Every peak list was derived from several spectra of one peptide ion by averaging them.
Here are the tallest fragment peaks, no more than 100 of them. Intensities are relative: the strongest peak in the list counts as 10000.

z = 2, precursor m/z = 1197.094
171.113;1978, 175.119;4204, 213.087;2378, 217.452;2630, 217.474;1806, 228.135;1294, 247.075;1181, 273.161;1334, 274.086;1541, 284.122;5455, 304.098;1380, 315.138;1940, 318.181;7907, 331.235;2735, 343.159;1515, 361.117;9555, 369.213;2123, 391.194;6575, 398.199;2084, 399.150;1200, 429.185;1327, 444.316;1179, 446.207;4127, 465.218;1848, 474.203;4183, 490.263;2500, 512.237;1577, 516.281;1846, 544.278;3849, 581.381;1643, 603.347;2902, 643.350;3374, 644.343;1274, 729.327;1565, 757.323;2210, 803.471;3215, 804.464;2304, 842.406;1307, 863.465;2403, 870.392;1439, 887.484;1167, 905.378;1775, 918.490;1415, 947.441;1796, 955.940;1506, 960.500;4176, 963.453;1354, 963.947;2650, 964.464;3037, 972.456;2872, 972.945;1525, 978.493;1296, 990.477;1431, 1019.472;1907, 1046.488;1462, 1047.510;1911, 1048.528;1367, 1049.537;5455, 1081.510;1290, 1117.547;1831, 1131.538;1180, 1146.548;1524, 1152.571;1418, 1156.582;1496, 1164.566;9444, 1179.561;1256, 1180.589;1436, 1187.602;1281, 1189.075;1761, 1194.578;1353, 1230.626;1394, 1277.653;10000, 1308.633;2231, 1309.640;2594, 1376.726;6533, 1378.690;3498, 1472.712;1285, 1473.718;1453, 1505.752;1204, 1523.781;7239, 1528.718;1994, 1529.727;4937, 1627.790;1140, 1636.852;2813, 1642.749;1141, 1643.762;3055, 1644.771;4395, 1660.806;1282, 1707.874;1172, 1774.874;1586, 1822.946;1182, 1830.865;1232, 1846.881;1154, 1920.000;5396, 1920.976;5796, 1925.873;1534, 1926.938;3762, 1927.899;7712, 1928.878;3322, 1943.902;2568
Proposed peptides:
  DMGGLPDALFVIDADH[Oxidation]EHIAIK: 0.95
Mods: oxidation on H16
Explained intensity: 43%
Bond coverage: 18 of 21
Protein: Small ribosomal subunit protein uS2 (rpsB, P0A7V0)
Residues: 153-174
Taxon: Escherichia coli
Order not fixed by the main ion series: D1-M2, A20-K22
Peak identities:
ion	m/z
int. GGL	228.135
b2	247.075
int. PDA	284.122
b3	304.098
y3	331.235
b4	361.117
y4	444.316
a5	446.207
b5	474.203
int. PDALF	544.278
y5	581.381
int. PDALFV	643.350
int. PDALFV isotope	644.343
a8	729.327
b8	757.323
b16++	842.406
y7	863.465
b9	870.392
y17++	960.500
y8	978.493
y9	1049.537
y10-H2O	1146.548
y10	1164.566
y11	1277.653
y12	1376.726
y13-H2O	1505.752
y13	1523.781
y14	1636.852
y15	1707.874
y16	1822.946
y17	1920.000
y17 isotope	1920.976

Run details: This sample is of Escherichia coli origin. Acquired with HCD fragmentation.